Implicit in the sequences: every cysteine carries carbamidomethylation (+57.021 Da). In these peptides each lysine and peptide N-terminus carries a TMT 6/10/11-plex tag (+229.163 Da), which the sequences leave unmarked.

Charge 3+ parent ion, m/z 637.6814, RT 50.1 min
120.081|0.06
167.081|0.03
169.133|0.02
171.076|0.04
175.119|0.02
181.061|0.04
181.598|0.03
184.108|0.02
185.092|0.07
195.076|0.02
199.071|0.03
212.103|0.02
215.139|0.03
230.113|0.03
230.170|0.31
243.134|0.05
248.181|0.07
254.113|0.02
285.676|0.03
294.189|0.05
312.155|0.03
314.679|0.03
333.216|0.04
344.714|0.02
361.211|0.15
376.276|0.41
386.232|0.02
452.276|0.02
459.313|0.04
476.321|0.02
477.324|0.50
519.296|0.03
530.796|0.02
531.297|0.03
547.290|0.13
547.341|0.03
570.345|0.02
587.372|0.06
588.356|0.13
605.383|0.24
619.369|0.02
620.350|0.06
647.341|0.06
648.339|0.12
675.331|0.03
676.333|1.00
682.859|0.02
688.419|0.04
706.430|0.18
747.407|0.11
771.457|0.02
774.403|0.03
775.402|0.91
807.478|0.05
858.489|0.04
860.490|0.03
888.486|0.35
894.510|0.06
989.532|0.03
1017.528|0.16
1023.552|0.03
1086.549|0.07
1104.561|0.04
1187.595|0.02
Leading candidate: MWEVLESTTQTK, 0.99
Molecular formula: C79[13C]8H141N17[15N]2O26S
Precursor error: -0.1 ppm
Share of listed intensity explained: 84%
Bond coverage: 11 of 11
Source protein: Spectrin beta chain (Sptbn1, A6JQC5)
Position in protein: 1361-1372
Observed mass: 1910.022 Da
Peak identities: int(TQ-H2O) 212.103 | int(LE-CO) 215.139 | int(TQ) 230.113 | whole tag 230.170 | int(LE) 243.134 | y3-H2O++ 294.189 | a1 333.216 | y4-H2O++ 344.714 | b1 361.211 | y1 376.276 | y2-H2O 459.313 | y2 477.324 | a2 519.296 | b2 547.290 | y3-H2O 587.372 | y3-NH3 588.356 | y3 605.383 | a3 648.339 | b3 676.333 | y4-H2O 688.419 | y4 706.430 | a4 747.407 | b4 775.402 | y5 807.478 | a5 860.490 | b5 888.486 | y6 894.510 | a6 989.532 | b6 1017.528 | y7 1023.552 | b7-H2O 1086.549 | b7 1104.561 | b8-H2O 1187.595

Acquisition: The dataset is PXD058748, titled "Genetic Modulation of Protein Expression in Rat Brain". Organism of origin: Rattus norvegicus. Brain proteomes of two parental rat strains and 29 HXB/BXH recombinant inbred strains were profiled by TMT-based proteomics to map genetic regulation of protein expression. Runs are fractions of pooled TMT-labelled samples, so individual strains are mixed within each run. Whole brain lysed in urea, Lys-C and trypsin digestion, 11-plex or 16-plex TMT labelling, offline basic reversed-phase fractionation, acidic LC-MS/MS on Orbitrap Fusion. Experimental condition: material: whole brain. Digest: trypsin. Recorded with HCD fragmentation (instrument: Orbitrap Fusion).